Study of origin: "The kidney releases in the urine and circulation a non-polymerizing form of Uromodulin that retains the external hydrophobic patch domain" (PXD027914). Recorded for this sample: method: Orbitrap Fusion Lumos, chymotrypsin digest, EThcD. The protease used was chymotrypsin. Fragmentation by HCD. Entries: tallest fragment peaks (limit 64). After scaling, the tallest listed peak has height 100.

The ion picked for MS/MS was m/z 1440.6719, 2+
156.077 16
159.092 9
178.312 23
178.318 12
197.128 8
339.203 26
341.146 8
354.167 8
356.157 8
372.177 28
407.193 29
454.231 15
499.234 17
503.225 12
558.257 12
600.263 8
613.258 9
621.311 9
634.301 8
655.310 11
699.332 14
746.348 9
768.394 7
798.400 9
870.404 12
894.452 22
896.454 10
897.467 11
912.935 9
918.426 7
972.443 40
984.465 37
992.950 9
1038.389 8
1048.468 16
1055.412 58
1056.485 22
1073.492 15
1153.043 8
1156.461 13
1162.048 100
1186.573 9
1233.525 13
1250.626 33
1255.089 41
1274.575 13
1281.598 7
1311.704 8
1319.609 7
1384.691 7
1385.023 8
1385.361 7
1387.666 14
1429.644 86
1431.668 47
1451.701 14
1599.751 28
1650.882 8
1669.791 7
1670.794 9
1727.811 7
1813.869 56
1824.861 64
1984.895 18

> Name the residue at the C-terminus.
The residue is histidine (H).

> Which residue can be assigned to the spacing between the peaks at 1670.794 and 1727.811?
The residue mass of glycine (G) is 57.021, which matches the gap of 57.017.

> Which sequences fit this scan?
ELEWPIQC[Carbamidomethyl]PGAGLPVC[Carbamidomethyl]TPEKDFAEH (prob. 0.99)

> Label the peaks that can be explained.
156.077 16 y1
159.092 9 imm(W)
178.312 23 unassigned
178.318 12 unassigned
197.128 8 internal PV
339.203 26 internal PIQ
341.146 8 unassigned
354.167 8 b3-H2O
356.157 8 y3
372.177 28 b3
407.193 29 unassigned
454.231 15 unassigned
499.234 17 internal PIQC[Carbamidomethyl]
503.225 12 y4
558.257 12 b4
600.263 8 unassigned
613.258 9 unassigned
621.311 9 unassigned
634.301 8 unassigned
655.310 11 b5
699.332 14 unassigned
746.348 9 y6
768.394 7 b6
798.400 9 unassigned
870.404 12 unassigned
894.452 22 unassigned
896.454 10 b7
897.467 11 unassigned
912.935 9 y17 2+
918.426 7 unassigned
972.443 40 y8
984.465 37 unassigned
992.950 9 y18 2+
1038.389 8 unassigned
1048.468 16 y19-NH3 2+
1055.412 58 unassigned
1056.485 22 b8
1073.492 15 y9
1153.043 8 y21-H2O 2+
1156.461 13 unassigned
1162.048 100 y21 2+
1186.573 9 unassigned
1233.525 13 y10
1250.626 33 unassigned
1255.089 41 y22 2+
1274.575 13 unassigned
1281.598 7 b11
1311.704 8 unassigned
1319.609 7 y23 2+
1384.691 7 unassigned
1385.023 8 unassigned
1385.361 7 unassigned
1387.666 14 unassigned
1429.644 86 y12
1431.668 47 prec-H2O 2+
1451.701 14 b13
1599.751 28 y14
1650.882 8 unassigned
1669.791 7 unassigned
1670.794 9 y15
1727.811 7 y16
1813.869 56 unassigned
1824.861 64 y17
1984.895 18 y18

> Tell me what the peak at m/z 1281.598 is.
It is b11 at m/z 1281.598: the first 11 residues (ELEWPIQCPGA), charge 1+.